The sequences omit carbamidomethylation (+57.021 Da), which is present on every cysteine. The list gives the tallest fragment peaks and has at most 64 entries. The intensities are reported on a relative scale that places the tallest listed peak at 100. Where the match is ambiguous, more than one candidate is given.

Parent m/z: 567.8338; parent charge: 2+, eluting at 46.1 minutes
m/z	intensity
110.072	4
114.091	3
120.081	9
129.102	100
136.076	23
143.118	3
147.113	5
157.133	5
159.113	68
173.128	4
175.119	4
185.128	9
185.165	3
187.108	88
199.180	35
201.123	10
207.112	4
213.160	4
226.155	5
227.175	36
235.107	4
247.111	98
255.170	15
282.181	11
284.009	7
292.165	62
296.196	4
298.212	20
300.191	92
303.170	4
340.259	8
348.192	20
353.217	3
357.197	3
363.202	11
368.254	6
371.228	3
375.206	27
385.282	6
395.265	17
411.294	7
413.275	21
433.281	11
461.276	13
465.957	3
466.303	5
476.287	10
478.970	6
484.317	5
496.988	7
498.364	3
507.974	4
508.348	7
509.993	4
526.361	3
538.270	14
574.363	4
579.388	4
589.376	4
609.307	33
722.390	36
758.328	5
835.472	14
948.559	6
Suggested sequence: SVLLLAYKPM
Est. probability: 0.99
Mods: none; Mass error: +1.1 ppm; Matched intensity: 77%; Precursor neutral mass: 1133.653 Da; Order not shown by the fragments: S1-V2, P9-M10
Assigned peaks: 136.076 Y immonium, 157.133 int LA-CO, 159.113 a2+, 185.128 int LA, 185.165 int VL-CO, 187.108 b2+, 199.180 int LL-CO, 207.112 int AY-CO, 213.160 int VL, 226.155 int KP, 227.175 int LL, 235.107 int AY, 247.111 y2+, 282.181 b3-H2O+, 292.165 int YK, 298.212 int LLA, 300.191 b3+, 340.259 int LLL, 348.192 int LAY, 357.197 y3-H2O+, 363.202 int AYK, 375.206 y3+, 385.282 a4+, 395.265 b4-H2O+, 411.294 int LLLA, 413.275 b4+, 461.276 int LLAY, 476.287 int LAYK, 498.364 a5+, 508.348 b5-H2O+, 526.361 b5+, 538.270 y4+, 579.388 b6-H2O+, 609.307 y5+, 722.390 y6+, 835.472 y7+, 948.559 y8+

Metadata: The sample is from Homo sapiens. These are HCD spectra.